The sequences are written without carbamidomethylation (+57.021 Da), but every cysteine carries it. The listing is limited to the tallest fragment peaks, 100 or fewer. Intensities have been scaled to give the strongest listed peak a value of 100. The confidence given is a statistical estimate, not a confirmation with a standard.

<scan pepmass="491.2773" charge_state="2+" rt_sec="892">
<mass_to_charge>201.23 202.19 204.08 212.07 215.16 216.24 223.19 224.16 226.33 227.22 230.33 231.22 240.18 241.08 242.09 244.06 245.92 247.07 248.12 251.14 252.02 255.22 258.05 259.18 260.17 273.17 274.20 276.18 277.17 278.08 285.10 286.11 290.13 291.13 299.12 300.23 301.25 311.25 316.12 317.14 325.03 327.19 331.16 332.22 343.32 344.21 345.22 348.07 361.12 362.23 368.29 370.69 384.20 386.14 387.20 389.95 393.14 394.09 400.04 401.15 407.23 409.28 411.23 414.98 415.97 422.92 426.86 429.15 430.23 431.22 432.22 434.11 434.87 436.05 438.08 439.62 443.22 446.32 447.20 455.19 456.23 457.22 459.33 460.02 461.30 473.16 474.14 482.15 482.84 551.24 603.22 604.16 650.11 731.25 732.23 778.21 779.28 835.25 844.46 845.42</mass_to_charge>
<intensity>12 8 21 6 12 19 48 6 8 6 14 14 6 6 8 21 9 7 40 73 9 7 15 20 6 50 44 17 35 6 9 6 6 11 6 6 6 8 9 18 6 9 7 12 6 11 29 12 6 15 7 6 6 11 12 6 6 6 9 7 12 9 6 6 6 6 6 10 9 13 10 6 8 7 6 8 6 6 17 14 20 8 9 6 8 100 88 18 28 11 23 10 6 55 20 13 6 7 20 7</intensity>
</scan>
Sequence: HLKGDVQGK (prob. 99%)
PTMs: none
Error: -0.3 ppm
Matched intensity: 25%
Backbone bonds with an ion: 6 of 8
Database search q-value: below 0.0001
Species: Bacillus subtilis
Fragment assignments: [(251.14, "b2"), (731.25, "y7"), (223.19, "a2"), (603.22, "y6"), (204.08, "y2"), (732.23, "y7 isotope"), (844.46, "y8"), (216.24, "y4²⁺"), (482.15, "parent-H2O²⁺"), (362.23, "b3-NH3"), (431.22, "y4"), (332.22, "y3"), (551.24, "b5"), (604.16, "y6 isotope"), (845.42, "y8 isotope"), (361.12, "b3-H2O")]

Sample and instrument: organism=Bacillus subtilis subsp. subtilis NCIB 3610 = ATCC 6051 = DSM 10. Sample conditions: strain: NCIB 3610; material: pellicle biofilm cells; time: 28 h. Enzyme used for proteolysis: trypsin. The data were collected using HCD fragmentation. Fragment tolerance: 0.5 m/z.